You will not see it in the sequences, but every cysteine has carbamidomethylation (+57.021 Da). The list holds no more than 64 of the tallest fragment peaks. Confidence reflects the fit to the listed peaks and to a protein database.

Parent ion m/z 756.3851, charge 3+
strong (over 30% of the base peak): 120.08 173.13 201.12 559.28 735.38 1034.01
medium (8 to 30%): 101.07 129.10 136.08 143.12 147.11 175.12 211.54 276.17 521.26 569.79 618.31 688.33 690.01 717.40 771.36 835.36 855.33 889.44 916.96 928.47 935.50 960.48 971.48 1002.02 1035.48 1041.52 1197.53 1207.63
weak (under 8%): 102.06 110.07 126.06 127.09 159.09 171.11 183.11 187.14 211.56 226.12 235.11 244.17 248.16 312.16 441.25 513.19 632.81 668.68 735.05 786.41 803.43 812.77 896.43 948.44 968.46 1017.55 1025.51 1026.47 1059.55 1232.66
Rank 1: SIFSESRKPTVSIM(+15.99)EPGETR 99%
Elemental formula: C96H159N27O34S | Precursor mass error: +3.1 ppm | Backbone bonds with an ion: 11 of 19 | Taxon: Homo sapiens | Residues whose order the peaks leave open: S1-I2, E5-K8, P9-V11, P16-E18
Peaks accounted for: 175.12 y1 | 276.17 y2 | 559.28 y5 | 688.33 y6 | 835.36 y7 | 948.44 y8 | 1035.48 y9 | 916.96 y16 2+ | 960.48 y17 2+ | 1034.01 y18 2+ | 201.12 b2 | 935.50 b8 | 1232.66 b11 | 771.36 y7-CH4SO | 971.48 y9-CH4SO | 1002.02 y18-CH4SO 2+ | 1025.51 y18-NH3 2+ | 183.11 b2-H2O | 173.13 a2 | 735.05 prec-CH4SO 3+ | 235.11 internal FS | 102.06 E immonium | 120.08 F immonium

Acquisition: The sample was obtained from Homo sapiens. Recorded for this sample: material: stimulated saliva; extract: LysC and trypsin digest; method: nano-LC C18 reversed phase, Q Exactive HF, top12 DDA HCD. The sample was digested using trypsin. The peptide ions were fragmented by HCD.